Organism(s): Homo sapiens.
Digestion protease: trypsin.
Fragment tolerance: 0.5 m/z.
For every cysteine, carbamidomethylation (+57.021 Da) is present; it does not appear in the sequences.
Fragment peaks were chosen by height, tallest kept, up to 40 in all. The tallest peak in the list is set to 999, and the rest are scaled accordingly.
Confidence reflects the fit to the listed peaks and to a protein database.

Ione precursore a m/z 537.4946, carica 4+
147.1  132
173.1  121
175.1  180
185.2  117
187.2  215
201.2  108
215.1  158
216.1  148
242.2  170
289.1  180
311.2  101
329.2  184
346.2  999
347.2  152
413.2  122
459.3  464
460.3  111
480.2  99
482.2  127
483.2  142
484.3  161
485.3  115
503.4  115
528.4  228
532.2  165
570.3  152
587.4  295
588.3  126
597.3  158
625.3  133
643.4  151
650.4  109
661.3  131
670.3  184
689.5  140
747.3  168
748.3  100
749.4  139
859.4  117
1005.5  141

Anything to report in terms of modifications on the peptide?
Negative.

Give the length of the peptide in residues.
Number of residues: 23.

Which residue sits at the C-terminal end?
It is arginine (R).

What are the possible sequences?
1) LQSSSASYGGGFGGGSCQLGGGR 99%

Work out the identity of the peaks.
y1+ = 175.1, y3+ = 289.1, y4+ = 346.2, y5+ = 459.3, y6+ = 587.4, y7+ = 747.3, y11+ = 1005.5, b2+ = 242.2, b3+ = 329.2, b7+ = 661.3, y2-NH3+ = 215.1, y6-NH3+ = 570.3, b3-H2O+ = 311.2, b7-H2O+ = 643.4, y11++ or b5+ = 503.4, y5+ M+1 = 460.3, y6+ M+1 = 588.3, y7+ M+1 = 748.3